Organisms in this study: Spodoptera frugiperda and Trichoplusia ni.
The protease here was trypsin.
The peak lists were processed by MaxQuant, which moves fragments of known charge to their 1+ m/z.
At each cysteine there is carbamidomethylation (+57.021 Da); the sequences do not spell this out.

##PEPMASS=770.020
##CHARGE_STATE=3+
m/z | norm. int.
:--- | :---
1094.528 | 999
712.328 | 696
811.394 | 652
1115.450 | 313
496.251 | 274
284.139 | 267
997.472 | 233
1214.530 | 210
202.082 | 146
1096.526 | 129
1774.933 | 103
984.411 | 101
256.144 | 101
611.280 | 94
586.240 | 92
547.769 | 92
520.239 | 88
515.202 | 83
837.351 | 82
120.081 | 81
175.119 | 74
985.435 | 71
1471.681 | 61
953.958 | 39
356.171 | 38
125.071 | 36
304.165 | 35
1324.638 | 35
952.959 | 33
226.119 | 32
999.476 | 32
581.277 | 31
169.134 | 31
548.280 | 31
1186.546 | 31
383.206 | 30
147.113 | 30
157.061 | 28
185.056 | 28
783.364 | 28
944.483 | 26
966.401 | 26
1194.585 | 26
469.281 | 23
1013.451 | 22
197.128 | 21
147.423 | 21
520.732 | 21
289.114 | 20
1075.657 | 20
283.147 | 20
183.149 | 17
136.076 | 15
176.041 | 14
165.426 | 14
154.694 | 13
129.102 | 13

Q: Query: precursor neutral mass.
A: Subtract 1.00728 from the m/z and multiply the result by 3: 2307.038 Da.

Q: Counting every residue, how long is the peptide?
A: Peptide length = 20 residues.

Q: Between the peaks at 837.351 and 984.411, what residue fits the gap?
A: Difference 147.060, in line with phenylalanine (F) (residue mass 147.068).

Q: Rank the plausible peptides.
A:
1) SNSDPQAHFMVPWVTDFSSR (99%)

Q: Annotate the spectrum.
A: y1 (175.119); y4 (496.251); y5 (611.280); y6 (712.328); y7 (811.394); y8 (997.472); y9 (1094.528); y9++ (547.769); y11 (1324.638); y16++ (952.959); b2 (202.082); b3 (289.114); b8 (837.351); b9 (984.411); b10 (1115.450); b11 (1214.530); b2-NH3 (185.056); b9-H2O (966.401); internal VP-CO (169.134); internal VP (197.128); internal PQ (226.119); internal PW-CO (256.144); internal PW (284.139); internal AHF (356.171); internal VPW (383.206); imm(F) (120.081)

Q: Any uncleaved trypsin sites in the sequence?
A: No site was missed.

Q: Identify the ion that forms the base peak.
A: The ion observed at m/z 1094.528 is y9. It represents the last 9 residues (PWVTDFSSR), charge 1+.

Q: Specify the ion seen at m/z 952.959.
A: m/z 952.959 represents y16++, namely the last 16 residues (PQAHFMVPWVTDFSSR), charge 2+.

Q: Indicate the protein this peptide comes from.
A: WD repeat-containing protein 81 (LOC113492101, A0A7E5VA97, Trichoplusia ni), residues 347 to 366.